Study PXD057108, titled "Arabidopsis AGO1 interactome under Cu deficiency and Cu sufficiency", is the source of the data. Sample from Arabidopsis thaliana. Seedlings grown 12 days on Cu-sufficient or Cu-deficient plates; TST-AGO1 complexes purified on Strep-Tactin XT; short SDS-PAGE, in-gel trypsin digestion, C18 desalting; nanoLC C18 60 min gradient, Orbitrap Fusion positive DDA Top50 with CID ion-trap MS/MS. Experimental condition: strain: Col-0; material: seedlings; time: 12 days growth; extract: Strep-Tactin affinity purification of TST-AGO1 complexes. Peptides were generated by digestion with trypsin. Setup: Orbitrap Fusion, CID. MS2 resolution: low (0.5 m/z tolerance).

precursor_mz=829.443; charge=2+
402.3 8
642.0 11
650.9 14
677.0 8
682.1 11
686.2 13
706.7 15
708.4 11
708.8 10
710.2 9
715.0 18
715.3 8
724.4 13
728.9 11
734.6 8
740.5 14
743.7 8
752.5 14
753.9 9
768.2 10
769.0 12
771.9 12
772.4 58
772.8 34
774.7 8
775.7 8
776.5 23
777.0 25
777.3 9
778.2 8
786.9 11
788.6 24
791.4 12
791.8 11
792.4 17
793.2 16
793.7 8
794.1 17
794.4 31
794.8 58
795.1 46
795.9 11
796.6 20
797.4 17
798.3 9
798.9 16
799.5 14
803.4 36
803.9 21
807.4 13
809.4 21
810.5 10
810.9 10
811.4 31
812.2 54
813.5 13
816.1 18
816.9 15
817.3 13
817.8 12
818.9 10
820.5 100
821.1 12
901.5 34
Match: ELDLSAKELQEQVR
Match confidence: 0.90
Next best: -
Calculated monoisotopic mass: 1656.8683 Da | Intensity explained: 17% | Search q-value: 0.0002 | Order taken from the database: E1-K7, L9-E11, Q12-R14
Fragment annotation: y3 at 402.3, y6 at 772.4, y7 at 901.5, precursor-18^2+ at 820.5